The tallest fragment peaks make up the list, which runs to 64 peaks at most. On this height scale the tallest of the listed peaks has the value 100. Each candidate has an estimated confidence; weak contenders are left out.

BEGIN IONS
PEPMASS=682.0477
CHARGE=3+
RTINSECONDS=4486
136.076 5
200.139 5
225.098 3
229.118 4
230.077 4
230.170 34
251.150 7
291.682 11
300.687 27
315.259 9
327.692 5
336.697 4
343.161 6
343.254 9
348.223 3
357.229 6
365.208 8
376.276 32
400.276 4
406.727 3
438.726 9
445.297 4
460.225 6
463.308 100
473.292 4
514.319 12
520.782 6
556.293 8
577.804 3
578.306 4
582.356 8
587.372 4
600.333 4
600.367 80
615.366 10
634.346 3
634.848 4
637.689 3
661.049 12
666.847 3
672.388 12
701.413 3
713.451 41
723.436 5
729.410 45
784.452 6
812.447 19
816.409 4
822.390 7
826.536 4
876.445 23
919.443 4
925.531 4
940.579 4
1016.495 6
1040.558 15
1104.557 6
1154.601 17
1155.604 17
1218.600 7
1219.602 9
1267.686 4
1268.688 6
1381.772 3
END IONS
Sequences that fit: {"[+229.1629]-IGNTGGM[+15.9949]LDNILHSK[+229.1629]": "very high"}
Elemental formula: C82[13C]8H152N22[15N]2O27S; Calculated monoisotopic mass: 2043.1189 Da; Precursor error: +1.2 ppm; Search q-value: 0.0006; Measured neutral mass: 2043.121 Da; Order not shown by the fragments: L8-D9
Explained peaks:
y2 463.308
y3 600.367
b6 729.410
y4 713.451
tag ion 230.170
y1 376.276
y3^2 300.687
b7 876.445
b7-CH4SO 812.447
b10-CH4SO+i 1155.604
b10-CH4SO 1154.601
b9-CH4SO 1040.558
b5 672.388
b3 514.319
y3-H2O^2 291.682
b4 615.366
a1 315.259
b1 343.254
b10+i 1219.602
y3-H2O 582.356
b10 1218.600
int(LH) 251.150
b9 1104.557
y4^2 357.229
int(LDN) 343.161
b11-CH4SO+i 1268.688
y5 826.536
b2 400.276
int(DN) 230.077
b8-CH4SO 925.531
b11-CH4SO 1267.686
y2-H2O 445.297
int(LD) 229.118
a4 587.372
y6 940.579
a6 701.413
int(HS) 225.098
y4-H2O^2 348.223

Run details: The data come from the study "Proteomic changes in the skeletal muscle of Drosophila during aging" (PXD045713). Species sampled: Drosophila melanogaster. Recorded for this sample: run type: fraction series; strain: w1118; material: thorax (skeletal muscle), male; mixed conditions: age 1 week and 8 weeks; fraction: 7. Digestion enzyme: trypsin. Setup: Orbitrap Fusion, HCD.